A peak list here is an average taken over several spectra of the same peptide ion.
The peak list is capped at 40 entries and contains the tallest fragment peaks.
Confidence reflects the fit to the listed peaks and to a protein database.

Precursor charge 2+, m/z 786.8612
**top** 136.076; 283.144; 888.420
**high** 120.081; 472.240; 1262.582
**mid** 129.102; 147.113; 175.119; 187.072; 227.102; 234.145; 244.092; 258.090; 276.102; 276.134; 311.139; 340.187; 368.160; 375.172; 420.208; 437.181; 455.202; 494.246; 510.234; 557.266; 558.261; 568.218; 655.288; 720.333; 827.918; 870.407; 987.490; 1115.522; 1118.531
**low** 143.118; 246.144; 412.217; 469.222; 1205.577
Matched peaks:
888.420,y8
283.144,a2
136.076,imm(Y)
120.081,imm(F)
1262.582,y12
311.139,b2
987.490,y9
557.266,y5
129.102,y1-18
655.288,internal PAYHGE
420.208,y4
1118.531,y10
368.160,b3
870.407,y8-18
258.090,internal GSM-18
720.333,y6
276.102,internal GSM
147.113,y1
234.145,y2
437.181,b4-18
568.218,b5-18
494.246,y9^2
375.172,internal GSMV
558.261,y5 M+1
187.072,internal GE
469.222,internal PAYH
Sequence: YFGSMVPAYHGESK (prob. 99%)
Theoretical neutral mass: 1571.7079 Da | Matched intensity: 76% | Bonds covered: 10 of 13 | Protein match: Bifunctional purine biosynthesis protein PurH (purH, P15639) | Residues: 193-206 | Species: Escherichia coli | Order taken from the database: Y1-F2, P7-A8, G11-E12

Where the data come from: Organism of origin: Escherichia coli. Frag. method: HCD.